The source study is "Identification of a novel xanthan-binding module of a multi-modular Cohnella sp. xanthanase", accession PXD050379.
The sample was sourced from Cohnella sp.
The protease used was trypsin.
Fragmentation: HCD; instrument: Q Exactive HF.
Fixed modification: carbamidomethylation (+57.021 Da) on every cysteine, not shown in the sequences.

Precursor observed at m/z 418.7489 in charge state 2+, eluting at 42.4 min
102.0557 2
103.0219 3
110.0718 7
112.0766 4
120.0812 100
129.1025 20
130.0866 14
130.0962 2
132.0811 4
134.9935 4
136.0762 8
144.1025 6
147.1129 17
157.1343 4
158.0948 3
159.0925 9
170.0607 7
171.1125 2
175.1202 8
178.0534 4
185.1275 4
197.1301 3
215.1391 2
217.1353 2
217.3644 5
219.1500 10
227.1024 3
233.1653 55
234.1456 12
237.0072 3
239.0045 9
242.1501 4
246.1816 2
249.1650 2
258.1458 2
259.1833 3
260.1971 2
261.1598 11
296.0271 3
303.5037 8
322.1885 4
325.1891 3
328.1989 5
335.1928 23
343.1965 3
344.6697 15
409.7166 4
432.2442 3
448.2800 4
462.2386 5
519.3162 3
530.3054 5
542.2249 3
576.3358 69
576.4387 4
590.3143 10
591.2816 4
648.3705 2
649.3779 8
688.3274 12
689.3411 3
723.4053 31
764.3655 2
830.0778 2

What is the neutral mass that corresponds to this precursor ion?
835.483 Da. Working: subtract the proton mass 1.00728 from the m/z, then multiply by 2.

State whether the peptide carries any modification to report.
None to report.

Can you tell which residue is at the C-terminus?
It is lysine (K).

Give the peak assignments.
147.1129 y1 | 234.1456 y2 | 335.1928 y3 | 448.2800 y4 | 519.3162 y5 | 576.3358 y6 | 723.4053 y7 | 261.1598 b2 | 129.1025 y1-H2O | 130.0866 y1-NH3 | 233.1653 a2 | 157.1343 internal AI-CO | 185.1275 internal AI | 197.1301 internal IT-H2O | 215.1391 internal IT | 242.1501 internal GAI | 343.1965 internal GAIT | 120.0812 F immonium

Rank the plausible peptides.
LFGAITSK (secure, 99%)

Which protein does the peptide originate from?
Large ribosomal subunit protein bL9 (rplI, A0A3D9KCN9, Cohnella phaseoli), residues 89 to 96 (not unique: other genes encoding it, 1).

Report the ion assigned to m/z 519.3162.
Peak at m/z 519.3162, assigned y5: the last 5 residues (AITSK), charge 1+.

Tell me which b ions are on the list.
b2.

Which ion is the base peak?
The signal at m/z 120.0812 corresponds to F immonium, namely the immonium ion of phenylalanine.